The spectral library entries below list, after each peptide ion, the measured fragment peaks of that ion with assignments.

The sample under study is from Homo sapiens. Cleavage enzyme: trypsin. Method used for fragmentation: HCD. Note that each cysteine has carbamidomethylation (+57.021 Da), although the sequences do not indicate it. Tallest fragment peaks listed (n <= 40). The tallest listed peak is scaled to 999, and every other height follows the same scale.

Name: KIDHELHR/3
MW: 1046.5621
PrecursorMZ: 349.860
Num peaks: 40
120.0808 120
129.1023 263
130.0863 420
142.0861 372
144.1019 298
146.0811 114
147.1128 95
158.1174 999
160.0968 97
170.1176 114
172.1331 128
173.1274 82
175.1186 800 y1
184.1331 105
186.0757 353
188.1280 874
202.1428 123
225.1289 127
229.0017 88
231.8988 142
253.0929 273
268.6491 140 y4-H2O^2+
312.1781 313 y2
327.8820 99
343.2240 114
344.1862 84 precursor-NH3^3+
346.1844 372 y5^2+
347.2154 125
375.2476 270
394.6935 94 y6-H2O^2+
403.6980 306 y6^2+
425.2599 503 y3
460.2422 94 y7^2+
470.2697 99
495.2191 113 internal IDHE
554.3015 599 y4
641.2481 91
691.3609 112 y5
806.3907 91 y6
833.2157 92
ID confidence: 99%